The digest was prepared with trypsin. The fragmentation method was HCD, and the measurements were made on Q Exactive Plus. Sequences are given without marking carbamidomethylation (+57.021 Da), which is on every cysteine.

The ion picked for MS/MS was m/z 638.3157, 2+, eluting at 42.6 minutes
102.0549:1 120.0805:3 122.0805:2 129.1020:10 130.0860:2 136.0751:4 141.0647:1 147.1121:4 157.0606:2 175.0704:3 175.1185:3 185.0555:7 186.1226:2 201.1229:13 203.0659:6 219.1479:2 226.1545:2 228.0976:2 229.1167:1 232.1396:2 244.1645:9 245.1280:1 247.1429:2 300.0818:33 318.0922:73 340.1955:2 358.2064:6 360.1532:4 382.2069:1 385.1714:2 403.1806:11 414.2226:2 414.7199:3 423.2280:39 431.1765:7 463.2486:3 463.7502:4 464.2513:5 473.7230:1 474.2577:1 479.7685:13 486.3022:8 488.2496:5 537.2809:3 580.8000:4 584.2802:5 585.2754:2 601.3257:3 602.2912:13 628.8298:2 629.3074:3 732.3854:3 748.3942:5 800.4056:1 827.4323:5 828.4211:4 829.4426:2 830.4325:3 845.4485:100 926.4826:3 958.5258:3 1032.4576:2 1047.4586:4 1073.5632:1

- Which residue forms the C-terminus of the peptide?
  K (lysine).

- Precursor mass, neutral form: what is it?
  1274.617 Da, the result of (m/z minus 1.00728) times 2.

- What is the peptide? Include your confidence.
  DSDIPFDKNPK (99%)

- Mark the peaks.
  [(120.0805, "imm(F)"), (129.1020, "y1-H2O"), (130.0860, "y1-NH3"), (147.1121, "y1"), (175.0704, "a2"), (185.0555, "b2-H2O"), (201.1229, "internal-DI-CO"), (203.0659, "b2"), (226.1545, "y2-H2O"), (229.1167, "internal-DI"), (244.1645, "y2"), (245.1280, "internal-PF"), (300.0818, "b3-H2O"), (318.0922, "b3"), (340.1955, "y3-H2O"), (358.2064, "y3"), (360.1532, "internal-PFD"), (403.1806, "a4"), (414.2226, "y7-H2O²⁺"), (414.7199, "y7-NH3²⁺"), (423.2280, "y7²⁺"), (431.1765, "b4"), (479.7685, "y8²⁺"), (486.3022, "y4"), (488.2496, "internal-PFDK"), (537.2809, "y9²⁺"), (580.8000, "y10²⁺"), (601.3257, "y5"), (602.2912, "internal-PFDKN"), (629.3074, "p-H2O²⁺"), (748.3942, "y6"), (827.4323, "y7-H2O"), (828.4211, "y7-NH3"), (845.4485, "y7"), (958.5258, "y8"), (1032.4576, "b9"), (1073.5632, "y9")]

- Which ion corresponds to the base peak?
  Peak m/z 845.4485 -> y7: the last 7 residues (PFDKNPK), charge 1+.

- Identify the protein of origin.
  Globin domain-containing protein (AXG93_1112s1240, A0A176WAI3), residues 109 to 119 (other genes whose proteins hold it: 1).